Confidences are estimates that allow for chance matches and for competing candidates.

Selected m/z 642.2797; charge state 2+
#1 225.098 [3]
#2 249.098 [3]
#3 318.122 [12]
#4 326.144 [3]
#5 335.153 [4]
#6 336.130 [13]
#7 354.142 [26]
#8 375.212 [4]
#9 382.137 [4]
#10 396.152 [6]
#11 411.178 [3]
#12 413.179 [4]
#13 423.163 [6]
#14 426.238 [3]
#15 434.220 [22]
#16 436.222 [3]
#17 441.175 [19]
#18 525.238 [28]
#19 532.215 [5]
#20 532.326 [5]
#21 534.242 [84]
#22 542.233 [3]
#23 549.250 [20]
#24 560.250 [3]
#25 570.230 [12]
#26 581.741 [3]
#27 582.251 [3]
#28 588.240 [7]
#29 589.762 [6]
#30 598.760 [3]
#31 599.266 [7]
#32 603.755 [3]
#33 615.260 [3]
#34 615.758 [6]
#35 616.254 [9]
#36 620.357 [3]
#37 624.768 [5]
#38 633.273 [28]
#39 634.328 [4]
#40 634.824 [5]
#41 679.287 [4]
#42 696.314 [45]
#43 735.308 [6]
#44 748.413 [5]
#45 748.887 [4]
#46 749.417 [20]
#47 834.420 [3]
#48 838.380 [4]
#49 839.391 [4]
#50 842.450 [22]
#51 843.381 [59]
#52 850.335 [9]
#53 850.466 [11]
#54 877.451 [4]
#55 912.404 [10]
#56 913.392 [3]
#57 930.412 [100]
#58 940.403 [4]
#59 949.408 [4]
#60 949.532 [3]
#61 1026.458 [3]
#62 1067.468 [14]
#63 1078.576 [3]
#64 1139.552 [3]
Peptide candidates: {"SEHSFFDVC(cam)R": "99%"}
Formula: C55H78N16O18S
Precursor error: +3.7 ppm
Bond coverage: 8 of 9
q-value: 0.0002
Precursor neutral mass: 1282.545 Da
Order not shown by the fragments: C9-R10
Explained peaks: 225.10 is int(HS) | 318.12 is y2-NH3 | 326.14 is a3 | 335.15 is y2 | 336.13 is b3-H2O | 354.14 is b3 | 413.18 is a4 | 423.16 is b4-H2O | 434.22 is y3 | 441.18 is b4 | 525.24 is y8-H2O^2 | 532.22 is y4-NH3 | 534.24 is y8^2 | 549.25 is y4 | 560.25 is a5 | 570.23 is b5-H2O | 588.24 is b5 | 589.76 is y9-H2O^2 | 598.76 is y9^2 | 633.27 is precursor-H2O^2 | 679.29 is y5-NH3 | 696.31 is y5 | 735.31 is b6 | 843.38 is y6 | 850.34 is b7 | 912.40 is y7-H2O | 913.39 is y7-NH3 | 930.41 is y7 | 949.41 is b8 | 1067.47 is y8

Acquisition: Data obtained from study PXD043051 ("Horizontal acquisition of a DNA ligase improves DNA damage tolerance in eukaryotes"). The material is from Adineta vaga. Conditions of this sample: material: whole animal soluble protein extract. Proteins were digested with trypsin. Instrument = timsTOF Pro.